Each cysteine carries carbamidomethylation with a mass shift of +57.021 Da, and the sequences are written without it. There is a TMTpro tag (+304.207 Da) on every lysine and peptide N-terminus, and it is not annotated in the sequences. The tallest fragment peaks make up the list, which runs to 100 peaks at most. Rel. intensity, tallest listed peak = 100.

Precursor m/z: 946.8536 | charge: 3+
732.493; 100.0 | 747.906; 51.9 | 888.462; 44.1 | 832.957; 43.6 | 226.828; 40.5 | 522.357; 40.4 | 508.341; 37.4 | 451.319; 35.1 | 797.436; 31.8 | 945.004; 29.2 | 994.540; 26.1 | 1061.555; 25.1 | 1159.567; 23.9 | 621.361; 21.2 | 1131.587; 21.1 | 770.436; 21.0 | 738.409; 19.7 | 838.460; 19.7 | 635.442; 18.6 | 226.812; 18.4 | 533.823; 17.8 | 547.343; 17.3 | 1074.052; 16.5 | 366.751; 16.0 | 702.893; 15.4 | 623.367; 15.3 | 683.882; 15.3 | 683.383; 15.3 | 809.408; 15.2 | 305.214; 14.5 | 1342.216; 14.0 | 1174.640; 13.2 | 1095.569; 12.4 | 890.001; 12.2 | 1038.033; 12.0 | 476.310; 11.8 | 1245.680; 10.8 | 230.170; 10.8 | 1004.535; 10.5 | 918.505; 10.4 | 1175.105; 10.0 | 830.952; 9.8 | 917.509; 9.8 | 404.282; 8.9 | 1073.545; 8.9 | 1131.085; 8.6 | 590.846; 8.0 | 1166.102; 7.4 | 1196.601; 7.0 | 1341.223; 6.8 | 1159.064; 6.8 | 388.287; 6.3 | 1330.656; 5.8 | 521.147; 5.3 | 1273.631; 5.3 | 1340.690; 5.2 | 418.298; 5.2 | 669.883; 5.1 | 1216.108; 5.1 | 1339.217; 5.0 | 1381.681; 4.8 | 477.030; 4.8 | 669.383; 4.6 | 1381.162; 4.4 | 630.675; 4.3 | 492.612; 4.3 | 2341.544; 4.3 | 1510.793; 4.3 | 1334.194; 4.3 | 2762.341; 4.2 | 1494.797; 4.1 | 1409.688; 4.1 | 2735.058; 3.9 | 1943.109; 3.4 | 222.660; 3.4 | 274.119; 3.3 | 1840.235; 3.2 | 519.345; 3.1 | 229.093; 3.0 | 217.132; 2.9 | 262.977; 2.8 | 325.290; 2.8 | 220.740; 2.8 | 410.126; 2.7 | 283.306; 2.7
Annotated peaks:
m/z 451.32: y1
m/z 508.34: y2
m/z 623.37: y3
m/z 770.44: y4
m/z 917.51: y5
m/z 1004.54: y6
m/z 1061.56: y7
m/z 1174.64: y8
m/z 1245.68: y9
m/z 404.28: b1
m/z 476.31: b3^2
m/z 533.82: b4^2
m/z 590.85: b5^2
m/z 683.38: b7^2
m/z 1494.80: b8
m/z 747.91: b8^2
m/z 797.44: b9^2
m/z 832.96: b10^2
m/z 1166.10: b16^2
m/z 305.21: intact tag
m/z 683.88: b7^2 iso1
m/z 918.51: y5 iso1
Candidates:
1. VKDDNGQEVALGSFFDGK, 0.99
PTMs: only the fixed ones | Theoretical neutral mass: 2837.5381 Da | Precursor error: +0.3 ppm | Explained intensity: 36% | Bonds covered: 15 of 17 | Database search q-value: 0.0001 | Source protein: SCO1/SenC family protein (Bd0285, Q6MR16) | Protein's organism: Bdellovibrio bacteriovorus | Order not shown by the fragments: K2-D3, G6-Q7

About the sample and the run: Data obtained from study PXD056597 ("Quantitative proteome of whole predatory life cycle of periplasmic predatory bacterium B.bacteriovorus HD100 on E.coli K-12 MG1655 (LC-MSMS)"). The sample material stems from Bdellovibrio bacteriovorus HD100. Recorded for this sample: strain: HD100 and K-12 MG1655; material: cell pellet; genotype: wild type; medium: Ca/HEPES buffer. Digestion enzyme: trypsin. Spectra from Orbitrap Fusion Lumos.